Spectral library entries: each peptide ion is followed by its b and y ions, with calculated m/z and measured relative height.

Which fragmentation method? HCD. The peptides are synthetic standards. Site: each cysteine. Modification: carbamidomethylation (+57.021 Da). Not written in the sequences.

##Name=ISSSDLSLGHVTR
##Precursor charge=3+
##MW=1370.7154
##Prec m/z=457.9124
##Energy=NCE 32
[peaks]
(175.119; 117) y1+
(201.123; 314) b2+
(256.651; 58) y4++
(276.167; 160) y2+
(285.161; 70) y5++
(288.155; 16) b3+
(341.703; 67) y6++
(375.187; 40) b4+
(375.235; 172) y3+
(385.219; 161) y7++
(441.761; 151) y8++
(490.214; 60) b5+
(499.275; 110) y9++
(512.294; 197) y4+
(542.791; 146) y10++
(569.315; 870) y5+
(586.307; 149) y11++
(603.298; 21) b6+
(629.823; 138) y12++
(682.399; 461) y6+
(769.432; 999) y7+
(882.516; 218) y8+
(997.543; 162) y9+
(1084.575; 107) y10+
(1171.607; 7) y11+

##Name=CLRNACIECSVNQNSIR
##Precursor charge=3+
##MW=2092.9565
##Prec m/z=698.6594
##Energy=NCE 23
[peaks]
(175.119; 135) y1+
(274.122; 31) b2+
(288.203; 80) y2+
(309.172; 14) y5++
(366.193; 113) y6++
(375.235; 128) y3+
(388.171; 259) b6++
(415.728; 73) y7++
(430.223; 15) b3+
(444.713; 264) b7++
(459.244; 65) y8++
(489.278; 261) y4+
(509.234; 568) b8++
(539.259; 279) y9++
(589.249; 286) b9++
(603.780; 80) y10++
(615.303; 84) b5+
(617.337; 267) y5+
(632.765; 207) b10++
(660.322; 53) y11++
(682.299; 93) b11++
(731.379; 999) y6+
(739.321; 108) b12++
(740.338; 58) y12++
(775.334; 318) b6+
(803.350; 150) b13++
(830.448; 302) y7+
(860.372; 49) b14++
(888.418; 302) b7+
(903.888; 62) b15++
(917.480; 484) y8+
(960.430; 32) b16++
(1017.460; 326) b8+
(1077.511; 401) y9+
(1177.491; 68) b9+
(1206.553; 166) y10+
(1264.523; 59) b10+
(1319.637; 12) y11+
(1363.592; 65) b11+

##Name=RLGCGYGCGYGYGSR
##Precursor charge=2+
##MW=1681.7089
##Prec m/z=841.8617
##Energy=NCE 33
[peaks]
(175.119; 999) y1+
(482.236; 192) y4+
(487.245; 179) b4+
(539.257; 362) y5+
(601.247; 185) b11++
(702.321; 190) y6+
(707.329; 251) b6+
(759.342; 265) y7+
(764.351; 169) b7+
(924.381; 290) b8+
(976.394; 338) y9+
(981.403; 482) b9+
(1139.458; 211) y10+
(1144.466; 358) b10+
(1196.479; 310) y11+
(1201.488; 681) b11+
(1364.551; 482) b12+
(1413.531; 603) y13+
(1421.573; 163) b13+
(1508.604; 318) b14+
(1526.615; 859) y14+

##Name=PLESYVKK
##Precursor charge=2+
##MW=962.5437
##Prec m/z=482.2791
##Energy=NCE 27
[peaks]
(147.113; 207) y1+
(211.144; 398) b2+
(275.208; 135) y2+
(340.187; 196) b3+
(374.276; 34) y3+
(427.219; 61) b4+
(433.753; 54) y7++
(537.340; 45) y4+
(590.282; 100) b5+
(624.372; 243) y5+
(689.350; 126) b6+
(753.414; 999) y6+
(817.445; 64) b7+
(866.498; 557) y7+

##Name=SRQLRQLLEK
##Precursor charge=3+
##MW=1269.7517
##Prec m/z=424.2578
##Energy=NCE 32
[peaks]
(147.113; 334) y1+
(244.140; 52) b2+
(251.665; 3) y4++
(276.155; 60) y2+
(321.196; 158) b5++
(372.199; 45) b3+
(385.225; 408) b6++
(389.239; 37) y3+
(393.745; 17) y6++
(441.767; 762) b7++
(450.287; 36) y7++
(498.309; 679) b8++
(502.324; 28) y4+
(514.317; 37) y8++
(562.830; 999) b9++
(630.382; 11) y5+
(641.384; 22) b5+
(769.443; 12) b6+
(882.527; 29) b7+
(995.611; 5) b8+

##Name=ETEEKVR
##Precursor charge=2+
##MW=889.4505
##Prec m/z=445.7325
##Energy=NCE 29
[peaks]
(175.119; 686) y1+
(231.098; 179) b2+
(266.166; 114) y4++
(274.187; 481) y2+
(381.211; 788) y6++
(402.282; 609) y3+
(531.325; 888) y4+
(660.367; 999) y5+
(761.415; 183) y6+

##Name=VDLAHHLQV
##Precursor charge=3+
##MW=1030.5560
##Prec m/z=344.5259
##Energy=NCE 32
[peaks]
(118.086; 999) y1+
(215.103; 494) b2+
(328.187; 227) b3+
(337.174; 130) b6++
(352.696; 531) y6++
(496.288; 241) y4+
(536.283; 534) b5+
(633.347; 110) y5+
(673.342; 568) b6+
(704.384; 271) y6+
(786.426; 78) b7+

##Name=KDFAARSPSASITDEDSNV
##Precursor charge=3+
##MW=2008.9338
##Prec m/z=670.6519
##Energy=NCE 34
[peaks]
(118.086; 329) y1+
(232.129; 366) y2+
(244.129; 247) b2+
(319.161; 56) y3+
(388.706; 16) b7++
(391.198; 100) b3+
(462.235; 78) b4+
(480.749; 79) b9++
(516.267; 251) b10++
(533.272; 70) b5+
(559.783; 999) b11++
(616.325; 629) b12++
(666.849; 390) b13++
(689.373; 99) b6+
(724.362; 927) b14++
(776.405; 92) b7+
(788.884; 232) b15++
(846.397; 397) b16++
(889.913; 70) b17++
(946.935; 70) b18++
(960.490; 68) b9+
(1031.527; 123) b10+
(1118.559; 187) b11+
(1231.643; 125) b12+

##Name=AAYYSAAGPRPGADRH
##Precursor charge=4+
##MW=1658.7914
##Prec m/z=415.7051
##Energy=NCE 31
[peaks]
(143.081; 166) b2+
(156.077; 112) y1+
(156.593; 5) y2++
(302.495; 27) y8+++
(306.145; 55) b3+
(312.178; 110) y2+
(321.502; 26) y9+++
(326.662; 7) y6++
(345.181; 21) y10+++
(368.860; 5) y11+++
(404.712; 19) y7++
(427.205; 6) y3+
(453.239; 152) y8++
(469.208; 6) b4+
(481.749; 410) y9++
(498.242; 29) y4+
(517.268; 612) y10++
(530.259; 6) y15+++
(552.786; 379) y11++
(555.263; 8) y5+
(556.240; 8) b5+
(596.302; 999) y12++
(652.316; 67) y6+
(677.834; 283) y13++
(759.366; 8) y14++
(808.417; 6) y7+

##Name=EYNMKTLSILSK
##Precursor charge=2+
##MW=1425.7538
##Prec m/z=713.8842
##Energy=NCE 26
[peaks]
(147.113; 330) y1+
(234.145; 999) y2+
(293.113; 209) b2+
(347.229; 516) y3+
(407.156; 599) b3+
(445.289; 27) y8++
(460.313; 115) y4+
(510.810; 34) y9++
(538.197; 135) b4+
(547.345; 297) y5+
(567.831; 891) y10++
(597.315; 37) b10++
(640.831; 36) b11++
(649.363; 681) y11++
(660.429; 241) y6+
(666.292; 63) b5+
(761.477; 947) y7+
(767.339; 82) b6+
(880.423; 110) b7+
(889.572; 724) y8+
(967.455; 170) b8+
(1020.612; 399) y9+
(1080.539; 254) b9+
(1134.655; 285) y10+
(1193.623; 162) b10+
(1280.656; 72) b11+

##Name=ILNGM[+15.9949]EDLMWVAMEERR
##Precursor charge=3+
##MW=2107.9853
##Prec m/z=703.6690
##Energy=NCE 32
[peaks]
(166.114; 25) y2++
(175.119; 82) y1+
(227.175; 355) b2+
(331.220; 81) y2+
(341.218; 46) b3+
(398.240; 7) b4+
(445.729; 9) y7++
(460.263; 30) y3+
(538.769; 22) y8++
(589.305; 10) y4+
(604.289; 25) y9++
(660.831; 133) y10++
(718.345; 72) y11++
(782.866; 97) y12++
(856.384; 104) y13++
(884.894; 381) y14++
(941.916; 999) y15++
(967.944; 29) b16++
(998.458; 207) y16++

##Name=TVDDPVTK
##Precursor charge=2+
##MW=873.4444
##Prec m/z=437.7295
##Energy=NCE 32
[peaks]
(147.113; 116) y1+
(201.123; 289) b2+
(248.160; 380) y2+
(316.150; 20) b3+
(347.229; 26) y3+
(444.282; 944) y4+
(528.230; 71) b5+
(559.309; 180) y5+
(674.336; 999) y6+
(773.404; 108) y7+